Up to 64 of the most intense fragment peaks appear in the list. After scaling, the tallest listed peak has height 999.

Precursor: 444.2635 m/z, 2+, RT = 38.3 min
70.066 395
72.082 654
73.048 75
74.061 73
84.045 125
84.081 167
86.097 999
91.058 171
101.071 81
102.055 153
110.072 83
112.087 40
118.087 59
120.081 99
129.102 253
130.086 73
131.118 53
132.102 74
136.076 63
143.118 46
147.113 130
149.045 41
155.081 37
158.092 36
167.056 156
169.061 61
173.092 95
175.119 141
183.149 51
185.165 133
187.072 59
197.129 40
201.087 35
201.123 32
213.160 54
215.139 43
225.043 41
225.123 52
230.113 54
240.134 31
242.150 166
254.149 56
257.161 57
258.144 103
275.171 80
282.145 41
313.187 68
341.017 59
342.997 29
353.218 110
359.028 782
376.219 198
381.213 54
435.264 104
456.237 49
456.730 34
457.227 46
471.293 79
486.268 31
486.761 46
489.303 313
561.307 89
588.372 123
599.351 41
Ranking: {"EGLVLTQK": "99%"}
PTMs: none | Molecular formula: C39H70N10O13 | Error: +0.1 ppm | Explained intensity: 54% | Cleavages seen: 6 of 7 | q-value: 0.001 | Protein match: T-complex protein 1 subunit delta (CCT4, P50991) | Species: Homo sapiens | Observed mass: 886.512 Da | Termini: one end was not made by the enzyme
What each peak is:
70.066 395 ?
72.082 654 immonium V
73.048 75 ?
74.061 73 immonium T
84.045 125 immonium E-H2O
84.081 167 immonium K-NH3
86.097 999 immonium L/I
91.058 171 ?
101.071 81 immonium Q
102.055 153 a1
110.072 83 ?
112.087 40 ?
118.087 59 ?
120.081 99 ?
129.102 253 y1-H2O
130.086 73 y1-NH3
131.118 53 ?
132.102 74 ?
136.076 63 ?
143.118 46 ?
147.113 130 y1
149.045 41 ?
155.081 37 ?
158.092 36 ?
167.056 156 ?
169.061 61 b2-H2O
173.092 95 ?
175.119 141 ?
183.149 51 ?
185.165 133 internal LV-CO
187.072 59 b2
197.129 40 internal LT-H2O
201.087 35 ?
201.123 32 ?
213.160 54 internal LV
215.139 43 internal LT
225.043 41 ?
225.123 52 ?
230.113 54 internal TQ
240.134 31 ?
242.150 166 ?
254.149 56 ?
257.161 57 y2-H2O
258.144 103 y2-NH3
275.171 80 y2
282.145 41 b3-H2O
313.187 68 ?
341.017 59 ?
342.997 29 ?
353.218 110 ?
359.028 782 ?
376.219 198 y3
381.213 54 b4-H2O
435.264 104 ?
456.237 49 ?
456.730 34 ?
457.227 46 ?
471.293 79 y4-H2O
486.268 31 ?
486.761 46 ?
489.303 313 y4
561.307 89 ?
588.372 123 y5
599.351 41 ?

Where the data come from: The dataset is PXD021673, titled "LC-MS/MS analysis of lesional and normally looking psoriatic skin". The specimen is from Homo sapiens. Sample details: material: healthy skin; clinical group: healthy volunteer. Digestion of the proteins employed trypsin. Instrument and fragmentation method: Q Exactive, HCD.